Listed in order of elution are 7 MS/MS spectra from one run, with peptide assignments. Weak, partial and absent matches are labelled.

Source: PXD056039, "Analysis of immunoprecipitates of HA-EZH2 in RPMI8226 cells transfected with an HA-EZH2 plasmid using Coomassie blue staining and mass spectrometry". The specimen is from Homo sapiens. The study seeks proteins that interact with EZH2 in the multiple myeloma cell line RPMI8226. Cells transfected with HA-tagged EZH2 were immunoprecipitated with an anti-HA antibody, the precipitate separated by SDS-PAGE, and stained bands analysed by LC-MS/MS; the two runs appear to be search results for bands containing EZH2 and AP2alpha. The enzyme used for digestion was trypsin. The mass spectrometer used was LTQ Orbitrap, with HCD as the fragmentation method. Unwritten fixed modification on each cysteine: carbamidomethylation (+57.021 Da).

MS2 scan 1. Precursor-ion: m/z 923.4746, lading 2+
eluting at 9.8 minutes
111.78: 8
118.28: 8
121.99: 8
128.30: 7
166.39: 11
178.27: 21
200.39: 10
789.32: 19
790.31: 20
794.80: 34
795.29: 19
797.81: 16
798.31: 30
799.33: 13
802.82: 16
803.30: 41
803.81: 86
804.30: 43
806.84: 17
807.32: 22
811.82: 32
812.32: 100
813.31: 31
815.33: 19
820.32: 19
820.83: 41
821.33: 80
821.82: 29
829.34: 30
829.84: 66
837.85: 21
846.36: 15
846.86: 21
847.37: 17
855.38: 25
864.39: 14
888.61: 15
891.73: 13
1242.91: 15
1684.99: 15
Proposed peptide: unknown

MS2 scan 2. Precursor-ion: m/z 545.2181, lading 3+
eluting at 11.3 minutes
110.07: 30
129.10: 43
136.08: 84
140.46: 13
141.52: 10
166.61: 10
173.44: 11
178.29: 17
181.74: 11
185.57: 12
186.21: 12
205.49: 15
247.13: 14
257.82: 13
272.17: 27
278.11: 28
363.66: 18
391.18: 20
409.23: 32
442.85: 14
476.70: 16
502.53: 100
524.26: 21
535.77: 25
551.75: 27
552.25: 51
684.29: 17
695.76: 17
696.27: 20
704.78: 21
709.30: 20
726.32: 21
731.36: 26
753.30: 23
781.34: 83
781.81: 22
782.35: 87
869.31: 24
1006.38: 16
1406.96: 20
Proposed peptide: AGPECLHCEEGCSK
Certainty: 0.90
Protein's organism: Homo sapiens; Order taken from the database: E4-L6, E9-K14
Ion assignments: H immonium at 110.07; y1-H2O at 129.10; y12+++ at 502.53; y11-H2O++ at 695.76; y11-NH3++ at 696.27; y11++ at 704.78; y6 at 709.30; y12++ at 753.30; y13++ at 781.81; y7 at 869.31; y8 at 1006.38
Further peaks fit a co-eluting peptide: KDGSSNHVYNYQPCDHPR, charge 4, m/z 544.24; its peaks: y3 at 409.23; y4 at 524.26; y5 at 684.29; y6 at 781.34

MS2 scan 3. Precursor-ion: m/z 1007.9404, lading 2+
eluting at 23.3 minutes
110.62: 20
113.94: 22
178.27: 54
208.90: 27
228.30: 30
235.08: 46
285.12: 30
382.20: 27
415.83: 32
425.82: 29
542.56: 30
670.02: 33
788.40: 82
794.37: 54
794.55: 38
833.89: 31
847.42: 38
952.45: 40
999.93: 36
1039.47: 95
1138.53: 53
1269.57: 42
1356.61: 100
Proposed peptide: SM(ox)NPNVSMVSSASSSPSSSR
Certainty: 0.90
Protein's organism: Homo sapiens; Order taken from the database: S1-M2, P4-V6, S11-A12, S13-R20
Ion assignments: b2 at 235.08; y8 at 794.37; y17++ at 833.89; y10 at 952.45; y11 at 1039.47; y12 at 1138.53; y13 at 1269.57; y14 at 1356.61

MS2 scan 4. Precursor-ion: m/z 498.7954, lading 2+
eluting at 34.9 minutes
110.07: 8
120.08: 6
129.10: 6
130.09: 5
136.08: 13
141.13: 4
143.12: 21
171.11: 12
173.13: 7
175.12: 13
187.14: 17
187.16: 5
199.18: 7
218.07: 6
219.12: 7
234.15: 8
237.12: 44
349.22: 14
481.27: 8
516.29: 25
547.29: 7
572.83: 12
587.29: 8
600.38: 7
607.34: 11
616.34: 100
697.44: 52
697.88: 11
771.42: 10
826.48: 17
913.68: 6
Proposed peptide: AVEPALLQR
Certainty: 0.80
Ion assignments: a2 at 143.12; b2 at 171.11; y1 at 175.12; y6++ at 349.22; y5 at 600.38; y6 at 697.44; y7 at 826.48

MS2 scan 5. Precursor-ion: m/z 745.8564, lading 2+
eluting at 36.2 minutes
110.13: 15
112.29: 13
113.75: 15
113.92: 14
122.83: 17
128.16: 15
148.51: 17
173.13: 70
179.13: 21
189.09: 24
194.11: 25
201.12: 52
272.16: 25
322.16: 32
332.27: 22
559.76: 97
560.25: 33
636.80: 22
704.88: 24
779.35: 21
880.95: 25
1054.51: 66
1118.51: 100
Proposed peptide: TVATPNQGVWDM(ox)R
Certainty: 0.90
Protein's organism: Homo sapiens; Order taken from the database: T1-V2, P5-Q7, G8-D11, M12-R13
Ion assignments: a2 at 173.13; b2 at 201.12; b3 at 272.16; y2 at 322.16; y9++ at 559.76; y11-H2O++ at 636.80; y6 at 779.35; y9-CH4SO at 1054.51; y9 at 1118.51

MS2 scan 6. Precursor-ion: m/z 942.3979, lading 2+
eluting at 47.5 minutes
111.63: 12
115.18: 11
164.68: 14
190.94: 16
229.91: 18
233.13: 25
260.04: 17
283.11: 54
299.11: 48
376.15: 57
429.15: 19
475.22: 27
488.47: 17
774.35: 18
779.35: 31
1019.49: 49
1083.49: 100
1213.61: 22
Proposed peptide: unassigned

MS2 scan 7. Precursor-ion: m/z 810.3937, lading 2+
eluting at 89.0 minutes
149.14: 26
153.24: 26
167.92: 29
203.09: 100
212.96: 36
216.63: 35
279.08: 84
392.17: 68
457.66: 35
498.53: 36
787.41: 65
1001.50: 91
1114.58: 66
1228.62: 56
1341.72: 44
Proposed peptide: MM(ox)LNIDVSATAFYK
Certainty: 0.50
Runners-up: M(ox)MLNIDVSATAFYK (0.40)
The peaks do not settle the modification site.
Ion assignments (best match): b2 at 279.08; b3 at 392.17; y7 at 787.41; y9 at 1001.50; y10 at 1114.58; y11 at 1228.62; y12 at 1341.72